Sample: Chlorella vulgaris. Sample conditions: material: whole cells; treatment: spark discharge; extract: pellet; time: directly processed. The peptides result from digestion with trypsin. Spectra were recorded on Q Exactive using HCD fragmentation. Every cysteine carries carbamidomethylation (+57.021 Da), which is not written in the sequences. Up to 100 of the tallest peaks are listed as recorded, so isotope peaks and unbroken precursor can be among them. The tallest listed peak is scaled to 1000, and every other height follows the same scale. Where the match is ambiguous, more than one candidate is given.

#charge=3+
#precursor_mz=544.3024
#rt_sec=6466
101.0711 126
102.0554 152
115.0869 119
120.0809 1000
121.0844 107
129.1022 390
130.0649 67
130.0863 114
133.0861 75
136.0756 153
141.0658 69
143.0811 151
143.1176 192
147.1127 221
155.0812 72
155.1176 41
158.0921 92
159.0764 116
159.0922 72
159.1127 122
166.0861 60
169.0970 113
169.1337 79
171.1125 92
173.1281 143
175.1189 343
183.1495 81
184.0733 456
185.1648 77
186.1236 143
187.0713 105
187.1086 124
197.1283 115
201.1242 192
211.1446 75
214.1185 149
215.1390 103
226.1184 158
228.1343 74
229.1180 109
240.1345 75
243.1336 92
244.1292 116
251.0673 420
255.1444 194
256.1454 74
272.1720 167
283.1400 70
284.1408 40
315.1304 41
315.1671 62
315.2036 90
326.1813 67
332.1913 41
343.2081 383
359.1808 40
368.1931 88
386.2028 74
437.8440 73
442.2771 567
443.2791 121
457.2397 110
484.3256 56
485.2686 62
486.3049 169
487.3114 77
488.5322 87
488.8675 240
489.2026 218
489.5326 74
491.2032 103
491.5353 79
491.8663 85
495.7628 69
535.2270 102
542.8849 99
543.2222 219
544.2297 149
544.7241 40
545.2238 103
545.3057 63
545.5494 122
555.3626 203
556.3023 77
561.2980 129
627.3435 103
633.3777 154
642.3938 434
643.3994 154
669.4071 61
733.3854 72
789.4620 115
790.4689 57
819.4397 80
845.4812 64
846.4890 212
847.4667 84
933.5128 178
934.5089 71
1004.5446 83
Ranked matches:
#1 VSGVAAAAASGFSLVAPR [0.99]
PTMs: none
Error: +0.9 ppm
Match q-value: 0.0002
Protein's organism: Chlorella vulgaris
Residues whose order the peaks leave open: V1-S2, V4-A6
Assigned peaks:
imm. F	120.08
y4	442.28
y6	642.39
y3	343.21
y1	175.12
y8	846.49
y5	555.36
y2-17	255.14
y9	933.51
y2	272.17
b3-18	226.12
y6 13C	643.40
int AAA	214.12
b2	187.11
a2	159.11
y4 13C	443.28
b3	244.13
y7	789.46
b2-18	169.10
imm. F 13C	121.08
b8	627.34
y1-17	158.09
y10	1004.54
b7	556.30
int GVA	228.13
y2-17 13C	256.15
y9 13C	934.51
y3-17	326.18
b6	485.27
int SGVA	315.17
y7 13C	790.47